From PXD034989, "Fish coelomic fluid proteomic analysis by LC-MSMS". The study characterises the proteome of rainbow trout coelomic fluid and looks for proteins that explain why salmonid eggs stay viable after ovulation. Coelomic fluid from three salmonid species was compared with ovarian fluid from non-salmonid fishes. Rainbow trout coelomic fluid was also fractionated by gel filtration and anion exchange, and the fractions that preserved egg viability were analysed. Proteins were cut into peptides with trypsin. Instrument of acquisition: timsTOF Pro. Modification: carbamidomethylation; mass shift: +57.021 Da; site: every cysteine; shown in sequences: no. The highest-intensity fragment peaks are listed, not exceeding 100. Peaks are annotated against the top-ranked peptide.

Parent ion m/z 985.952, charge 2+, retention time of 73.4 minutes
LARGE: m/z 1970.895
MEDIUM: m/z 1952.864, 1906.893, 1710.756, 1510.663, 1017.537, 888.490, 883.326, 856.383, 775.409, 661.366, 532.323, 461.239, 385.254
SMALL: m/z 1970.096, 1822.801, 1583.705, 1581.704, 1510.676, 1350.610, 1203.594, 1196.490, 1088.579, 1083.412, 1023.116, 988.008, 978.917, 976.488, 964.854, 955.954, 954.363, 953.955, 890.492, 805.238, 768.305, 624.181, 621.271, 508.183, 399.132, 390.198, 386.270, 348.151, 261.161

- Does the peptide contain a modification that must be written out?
  Yes. What should be reported: oxidation on M6.

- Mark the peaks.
  * 385.254 = y3 +PLR
* 532.323 = y4 +F
* 661.366 = y5 +E
* 775.409 = y6 +N
* 888.490 = y7 +L
* 1017.537 = y8 +E
* 1088.579 = y9 +A
* 1203.594 = y10 +D
* 1510.663 = y12 +CM[Oxidation]
* 1581.704 = y13 +A
* 1710.756 = y14 +E
* 261.161 = b2 +FI
* 390.198 = b3 +E
* 461.239 = b4 +A
* 621.271 = b5 +C
* 768.305 = b6 +M[Oxidation]
* 883.326 = b7 +D
* 954.363 = b8 +A
* 1083.412 = b9 +E
* 1196.490 = b10 +L
* 953.955 = p-CH4SO++
* 1970.895 = p

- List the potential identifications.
  FIEACM[Oxidation]DAELNEFPLR
Confidence in the match: very high
Close rivals: none

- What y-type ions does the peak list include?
  y3, y4, y5, y6, y7, y8, y9, y10, y12, y13 and y14.

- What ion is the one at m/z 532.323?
  For m/z 532.323, the assignment is y4: the last 4 residues (FPLR), charge 1+.

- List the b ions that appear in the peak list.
  b2, b3, b4, b5, b6, b7, b8, b9 and b10.